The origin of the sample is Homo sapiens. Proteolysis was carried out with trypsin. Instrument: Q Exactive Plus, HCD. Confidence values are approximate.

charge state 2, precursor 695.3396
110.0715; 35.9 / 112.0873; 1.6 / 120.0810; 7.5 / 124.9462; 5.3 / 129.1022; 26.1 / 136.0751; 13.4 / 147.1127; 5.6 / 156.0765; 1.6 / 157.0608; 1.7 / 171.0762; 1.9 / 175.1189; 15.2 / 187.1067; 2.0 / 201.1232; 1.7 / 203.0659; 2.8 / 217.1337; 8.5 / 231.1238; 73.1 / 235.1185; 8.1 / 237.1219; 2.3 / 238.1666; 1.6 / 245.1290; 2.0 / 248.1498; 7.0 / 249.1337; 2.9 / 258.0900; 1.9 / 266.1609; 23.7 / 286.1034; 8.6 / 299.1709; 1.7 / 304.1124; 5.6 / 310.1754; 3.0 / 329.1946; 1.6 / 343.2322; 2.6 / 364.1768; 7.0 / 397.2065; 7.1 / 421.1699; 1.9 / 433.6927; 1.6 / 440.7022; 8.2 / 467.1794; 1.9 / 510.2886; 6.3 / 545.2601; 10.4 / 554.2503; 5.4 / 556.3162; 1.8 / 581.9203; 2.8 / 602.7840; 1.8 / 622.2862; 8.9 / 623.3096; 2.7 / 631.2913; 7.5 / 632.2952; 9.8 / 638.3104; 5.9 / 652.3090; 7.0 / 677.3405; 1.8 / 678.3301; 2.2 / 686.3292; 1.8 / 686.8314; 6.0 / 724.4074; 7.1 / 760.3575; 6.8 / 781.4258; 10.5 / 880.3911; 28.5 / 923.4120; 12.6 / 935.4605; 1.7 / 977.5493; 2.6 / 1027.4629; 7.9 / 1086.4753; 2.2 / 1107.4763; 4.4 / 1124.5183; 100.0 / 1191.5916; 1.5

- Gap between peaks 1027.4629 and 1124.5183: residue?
  Spacing 97.0554 -> proline (P), residue mass 97.0528.

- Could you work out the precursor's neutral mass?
  Evaluating 2 × (m/z − 1.00728) gives 1388.665 Da.

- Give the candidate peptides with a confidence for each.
  1. KHPFPC(+57.02)PTSYR (prob. 99%)

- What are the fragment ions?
  1124.5183  y9
110.0715  immonium H
880.3911  y7
266.1609  b2
175.1189  y1
136.0751  immonium Y
622.2862  y10-H2O++
217.1337  PF-CO internal
440.7022  y7++
235.1185  HP internal
1027.4629  y8
631.2913  y10++
120.0810  immonium F
248.1498  b2-H2O
686.8314  precursor-NH3++
554.2503  y9-NH3++
249.1337  b2-NH3
623.3096  y5
245.1290  PF internal
258.0900  PC(+57.02) internal
686.3292  precursor-H2O++
112.0873  immonium R-NH3
238.1666  a2

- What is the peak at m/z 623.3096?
  The signal at m/z 623.3096 corresponds to y5, namely the last 5 residues (PTSYR), charge 1+.